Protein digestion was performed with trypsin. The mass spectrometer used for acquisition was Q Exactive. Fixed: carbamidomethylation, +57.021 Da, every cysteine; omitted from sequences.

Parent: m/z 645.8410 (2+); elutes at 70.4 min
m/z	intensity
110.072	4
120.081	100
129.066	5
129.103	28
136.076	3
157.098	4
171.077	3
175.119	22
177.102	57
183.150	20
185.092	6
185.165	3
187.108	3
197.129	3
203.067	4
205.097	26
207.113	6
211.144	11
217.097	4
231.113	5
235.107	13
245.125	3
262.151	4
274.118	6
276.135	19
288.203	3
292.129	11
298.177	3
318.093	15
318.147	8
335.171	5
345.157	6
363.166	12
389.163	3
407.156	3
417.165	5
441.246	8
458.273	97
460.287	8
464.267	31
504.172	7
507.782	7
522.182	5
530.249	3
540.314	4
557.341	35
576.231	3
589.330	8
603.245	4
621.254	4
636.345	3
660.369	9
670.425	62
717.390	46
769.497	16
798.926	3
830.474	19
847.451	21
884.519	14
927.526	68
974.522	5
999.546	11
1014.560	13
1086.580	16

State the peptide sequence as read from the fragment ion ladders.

A neutral mass of 1289.667 Da follows from the precursor at m/z 645.8410 with charge 2+.

y series, C-terminal residue first, counted from water plus a proton (19.018):
y1 175.119: +156.101 = R
y2 262.151: +87.032 = S
y4 458.273: +196.122 = a gap that fits P + V (order open)
y5 557.341: +99.068 = V
y6 670.425: +113.084 = L/I
y7 769.497: +99.072 = V
y8 884.519: +115.022 = D
y9 999.546: +115.027 = D
y10 1086.580: +87.034 = S
MH+ minus the last y ion: 204.09 = a gap that fits F + G (order open)

From the N-terminus, the b series, with one proton (1.007) as its origin:
b2 205.097: +204.090 = a gap that fits F + G (order open)
b3 292.129: +87.032 = S
b4 407.156: +115.027 = D
b5 522.182: +115.026 = D
b6 621.254: +99.072 = V

Result: <gap 204.090>SDDVLV<gap 196.122>SR, incomplete where a mass is shown. L = Leu or Ile.

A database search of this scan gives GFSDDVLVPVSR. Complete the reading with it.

Gap 204.090 -> GF (204.090)
Gap 196.122 -> PV (196.121)
The peptide's calculated mass is 1289.662 Da.

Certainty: 99%
Identified fragments: 175.12 y1 +R, 262.15 y2 +S, 458.27 y4 +PV, 557.34 y5 +V, 670.43 y6 +L, 769.50 y7 +V, 884.52 y8 +D, 999.55 y9 +D, 1086.58 y10 +S, 205.10 b2 +GF, 292.13 b3 +S, 407.16 b4 +D, 522.18 b5 +D, 621.25 b6 +V, 245.13 y2-NH3, 441.25 y4-NH3, 540.31 y5-NH3, 274.12 b3-H2O, 504.17 b5-H2O, 603.25 b6-H2O, 177.10 a2, 187.11 int VS, 197.13 int VP, 203.07 int SD, 207.11 int FS-CO, 217.10 int FS-H2O, 235.11 int FS, 318.09 int SDD, 417.17 int SDDV, 120.08 immonium F